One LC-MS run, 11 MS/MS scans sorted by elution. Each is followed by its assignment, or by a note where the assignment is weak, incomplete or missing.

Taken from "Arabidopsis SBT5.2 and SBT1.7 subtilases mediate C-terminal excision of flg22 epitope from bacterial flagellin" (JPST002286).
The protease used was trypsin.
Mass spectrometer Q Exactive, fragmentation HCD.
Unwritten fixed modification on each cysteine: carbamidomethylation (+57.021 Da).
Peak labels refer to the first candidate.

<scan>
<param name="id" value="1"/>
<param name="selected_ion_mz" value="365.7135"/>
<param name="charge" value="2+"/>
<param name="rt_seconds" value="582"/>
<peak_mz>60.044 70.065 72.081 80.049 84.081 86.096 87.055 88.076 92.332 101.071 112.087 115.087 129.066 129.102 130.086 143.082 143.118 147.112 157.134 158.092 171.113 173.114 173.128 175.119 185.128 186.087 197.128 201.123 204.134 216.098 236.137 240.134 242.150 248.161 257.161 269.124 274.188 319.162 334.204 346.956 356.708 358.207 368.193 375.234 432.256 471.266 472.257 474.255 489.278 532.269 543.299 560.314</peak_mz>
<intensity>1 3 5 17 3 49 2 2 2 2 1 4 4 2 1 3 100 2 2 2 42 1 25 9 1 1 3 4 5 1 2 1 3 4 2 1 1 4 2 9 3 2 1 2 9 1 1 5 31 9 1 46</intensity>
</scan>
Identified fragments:
175.119 → y1
274.188 → y2
375.234 → y3
432.256 → y4
489.278 → y5
560.314 → y6
171.113 → b2
242.150 → b3
158.092 → y1-NH3
257.161 → y2-NH3
358.207 → y3-NH3
471.266 → y5-H2O
236.137 → y5-H2O++
143.118 → a2
356.708 → precursor-H2O++
101.071 → AG-CO internal
129.066 → AG internal
157.134 → LA-CO internal
173.128 → TV-CO internal
185.128 → LA internal
186.087 → AGG internal
201.123 → TV internal
216.098 → GGT internal
72.081 → immonium V
86.096 → immonium L/I
112.087 → immonium R-NH3
Sequence: GLAGGTVR
Reliability: confident, 99%
Chemical formula: C30H55N11O10
Matched intensity: 80%
Cleavages seen: 6 of 7

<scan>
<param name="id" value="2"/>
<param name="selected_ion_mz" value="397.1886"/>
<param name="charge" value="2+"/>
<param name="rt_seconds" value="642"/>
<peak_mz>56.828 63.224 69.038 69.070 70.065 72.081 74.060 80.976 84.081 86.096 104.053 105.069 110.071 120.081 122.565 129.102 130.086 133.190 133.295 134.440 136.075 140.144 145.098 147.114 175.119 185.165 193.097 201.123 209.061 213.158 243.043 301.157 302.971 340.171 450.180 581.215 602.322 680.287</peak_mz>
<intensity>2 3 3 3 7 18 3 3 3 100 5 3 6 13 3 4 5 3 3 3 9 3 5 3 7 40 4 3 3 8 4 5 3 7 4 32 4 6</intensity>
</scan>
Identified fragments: none
Sequence: unidentified

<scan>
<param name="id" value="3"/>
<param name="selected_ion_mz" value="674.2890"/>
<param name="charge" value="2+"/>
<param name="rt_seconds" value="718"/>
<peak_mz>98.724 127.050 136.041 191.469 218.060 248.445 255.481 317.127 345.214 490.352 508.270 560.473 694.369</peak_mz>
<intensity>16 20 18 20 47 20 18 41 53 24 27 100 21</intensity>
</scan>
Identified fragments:
345.214 → y3
508.270 → y4
218.060 → b2
317.127 → b3
Sequence: CGVAM(ox)M(ox)ASYPTK
Reliability: fairly confident, 90%
Chemical formula: C55H90N14O19S3
Matched intensity: 39%
Cleavages seen: 4 of 11

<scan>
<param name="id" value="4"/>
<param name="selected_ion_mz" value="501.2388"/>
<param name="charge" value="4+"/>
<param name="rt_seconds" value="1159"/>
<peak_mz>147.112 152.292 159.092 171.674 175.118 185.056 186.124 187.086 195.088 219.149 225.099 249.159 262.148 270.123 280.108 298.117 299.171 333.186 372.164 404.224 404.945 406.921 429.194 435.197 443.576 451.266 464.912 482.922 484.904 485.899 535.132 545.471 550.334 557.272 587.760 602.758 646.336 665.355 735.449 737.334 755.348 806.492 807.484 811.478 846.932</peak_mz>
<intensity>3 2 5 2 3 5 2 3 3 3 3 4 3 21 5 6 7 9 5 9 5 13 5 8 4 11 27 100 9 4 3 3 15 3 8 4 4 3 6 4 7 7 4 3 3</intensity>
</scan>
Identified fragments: none
Sequence: unknown

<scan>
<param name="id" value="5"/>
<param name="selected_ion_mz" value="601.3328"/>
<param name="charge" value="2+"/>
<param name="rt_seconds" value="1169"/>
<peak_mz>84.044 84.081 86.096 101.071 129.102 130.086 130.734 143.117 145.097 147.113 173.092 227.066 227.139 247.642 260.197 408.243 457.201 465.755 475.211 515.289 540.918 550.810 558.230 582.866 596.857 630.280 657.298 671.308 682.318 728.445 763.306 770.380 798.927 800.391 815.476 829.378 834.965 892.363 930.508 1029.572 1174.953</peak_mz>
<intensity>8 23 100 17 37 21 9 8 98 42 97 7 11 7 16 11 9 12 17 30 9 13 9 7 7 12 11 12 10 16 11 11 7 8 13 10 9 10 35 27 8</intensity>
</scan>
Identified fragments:
147.113 → y1
260.197 → y2
728.445 → y6
815.476 → y7
408.243 → y7++
930.508 → y8
465.755 → y8++
1029.572 → y9
515.289 → y9++
550.810 → y10++
173.092 → b2
682.318 → b7
829.378 → b8
129.102 → y1-H2O
130.086 → y1-NH3
145.097 → a2
84.081 → immonium K-NH3
86.096 → immonium L/I
Sequence: TAVDSHAFLLK
Reliability: confident, 99%
Chemical formula: C55H88N14O16
Matched intensity: 73%
Cleavages seen: 9 of 10

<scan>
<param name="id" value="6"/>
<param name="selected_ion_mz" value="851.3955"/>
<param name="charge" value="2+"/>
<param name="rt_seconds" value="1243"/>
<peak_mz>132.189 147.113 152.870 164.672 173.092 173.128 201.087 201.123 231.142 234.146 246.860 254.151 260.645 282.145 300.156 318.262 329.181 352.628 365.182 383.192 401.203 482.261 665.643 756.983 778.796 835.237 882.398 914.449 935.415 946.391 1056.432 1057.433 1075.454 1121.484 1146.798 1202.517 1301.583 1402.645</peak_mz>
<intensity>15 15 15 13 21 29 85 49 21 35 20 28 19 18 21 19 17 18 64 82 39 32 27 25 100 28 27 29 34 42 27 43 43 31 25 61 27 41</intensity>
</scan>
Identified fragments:
147.113 → y1
234.146 → y2
946.391 → y7
1202.517 → y9
1301.583 → y10
1402.645 → y11
201.087 → b2
300.156 → b3
401.203 → b4
882.398 → y7-CH4SO
1057.433 → y8-NH3
282.145 → b3-H2O
383.192 → b4-H2O
482.261 → b5-H2O
173.092 → a2
173.128 → VT-CO internal
201.123 → VT internal
329.181 → TVQ internal
Sequence: EAVTVQQCYM(ox)ELSK
Reliability: confident, 99%
Chemical formula: C71H116N18O26S2
Matched intensity: 53%
Cleavages seen: 7 of 13

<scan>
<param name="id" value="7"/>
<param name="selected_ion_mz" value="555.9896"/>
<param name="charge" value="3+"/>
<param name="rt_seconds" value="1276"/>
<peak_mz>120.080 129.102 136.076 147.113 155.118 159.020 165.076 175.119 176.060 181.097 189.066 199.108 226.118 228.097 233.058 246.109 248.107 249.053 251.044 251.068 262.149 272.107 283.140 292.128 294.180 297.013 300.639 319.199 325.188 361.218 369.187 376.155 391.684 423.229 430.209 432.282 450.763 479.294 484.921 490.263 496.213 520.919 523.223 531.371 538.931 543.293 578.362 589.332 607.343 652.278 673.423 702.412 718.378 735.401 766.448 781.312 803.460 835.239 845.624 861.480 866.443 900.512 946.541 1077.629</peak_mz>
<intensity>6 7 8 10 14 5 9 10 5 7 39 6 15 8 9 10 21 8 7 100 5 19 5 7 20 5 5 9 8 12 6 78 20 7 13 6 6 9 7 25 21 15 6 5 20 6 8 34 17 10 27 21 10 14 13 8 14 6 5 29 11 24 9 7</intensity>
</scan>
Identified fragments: none
Sequence: not identified

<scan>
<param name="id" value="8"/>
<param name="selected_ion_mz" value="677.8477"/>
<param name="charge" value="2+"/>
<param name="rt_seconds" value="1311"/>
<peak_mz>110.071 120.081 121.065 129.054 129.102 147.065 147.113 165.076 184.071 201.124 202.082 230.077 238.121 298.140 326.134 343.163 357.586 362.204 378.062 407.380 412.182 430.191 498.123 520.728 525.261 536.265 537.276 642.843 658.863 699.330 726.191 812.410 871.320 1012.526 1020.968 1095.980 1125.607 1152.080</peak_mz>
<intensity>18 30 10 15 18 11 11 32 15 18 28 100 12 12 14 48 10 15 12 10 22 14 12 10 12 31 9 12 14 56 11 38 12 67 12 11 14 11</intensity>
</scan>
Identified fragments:
147.113 → y1
362.204 → y4
536.265 → y6
699.330 → y7
812.410 → y8
1012.526 → y10
1125.607 → y11
230.077 → b2
343.163 → b3
430.191 → b4
129.102 → y1-H2O
326.134 → b3-NH3
412.182 → b4-H2O
525.261 → b5-H2O
202.082 → a2
201.124 → IS internal
Sequence: NDISLLYSSGASK
Reliability: confident, 99%
Chemical formula: C58H95N15O22
Matched intensity: 63%
Cleavages seen: 8 of 12

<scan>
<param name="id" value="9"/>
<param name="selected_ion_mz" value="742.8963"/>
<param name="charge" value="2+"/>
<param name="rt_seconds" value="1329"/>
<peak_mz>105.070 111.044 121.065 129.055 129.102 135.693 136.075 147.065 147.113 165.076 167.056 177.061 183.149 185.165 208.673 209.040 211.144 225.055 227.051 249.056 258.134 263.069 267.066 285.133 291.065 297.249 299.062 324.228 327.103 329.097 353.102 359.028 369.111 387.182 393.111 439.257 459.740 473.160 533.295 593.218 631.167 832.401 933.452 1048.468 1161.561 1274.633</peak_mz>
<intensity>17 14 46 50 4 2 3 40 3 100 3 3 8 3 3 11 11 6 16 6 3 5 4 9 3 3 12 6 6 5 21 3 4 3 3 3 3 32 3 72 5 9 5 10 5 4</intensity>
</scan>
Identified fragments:
147.113 → y1
533.295 → y5
832.401 → y8
933.452 → y9
1048.468 → y10
1161.561 → y11
1274.633 → y12
211.144 → b2
324.228 → b3
129.102 → y1-H2O
183.149 → a2
Sequence: IPLIDTPSDTGEVK
Reliability: fairly confident, 90%
Chemical formula: C65H109N15O24
Matched intensity: 11%
Cleavages seen: 7 of 13

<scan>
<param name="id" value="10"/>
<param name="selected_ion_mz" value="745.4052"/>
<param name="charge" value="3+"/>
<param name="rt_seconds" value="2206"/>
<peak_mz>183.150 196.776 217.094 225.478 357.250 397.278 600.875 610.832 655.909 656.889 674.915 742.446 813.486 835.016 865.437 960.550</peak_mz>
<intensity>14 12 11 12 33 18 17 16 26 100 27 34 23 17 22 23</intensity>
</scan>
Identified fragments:
357.250 → y3
742.446 → y7
813.486 → y8
960.550 → y9
Sequence: TSGYPILTLNDVFAASQVPLK
Reliability: tentative, 60%

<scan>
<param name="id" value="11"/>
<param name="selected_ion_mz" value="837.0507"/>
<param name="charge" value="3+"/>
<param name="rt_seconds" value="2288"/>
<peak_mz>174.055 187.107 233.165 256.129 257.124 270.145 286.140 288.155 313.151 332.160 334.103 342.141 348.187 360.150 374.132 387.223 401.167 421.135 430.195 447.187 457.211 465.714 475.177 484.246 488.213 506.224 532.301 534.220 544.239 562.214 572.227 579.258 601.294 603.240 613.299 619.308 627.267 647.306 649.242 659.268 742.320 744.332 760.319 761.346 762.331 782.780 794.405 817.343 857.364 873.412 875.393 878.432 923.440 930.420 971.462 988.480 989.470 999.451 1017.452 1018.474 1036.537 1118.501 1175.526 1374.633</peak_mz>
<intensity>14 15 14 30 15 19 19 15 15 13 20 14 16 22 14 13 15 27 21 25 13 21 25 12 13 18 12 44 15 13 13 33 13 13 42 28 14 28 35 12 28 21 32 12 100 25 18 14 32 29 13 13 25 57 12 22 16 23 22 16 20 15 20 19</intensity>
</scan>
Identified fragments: none
Sequence: not identified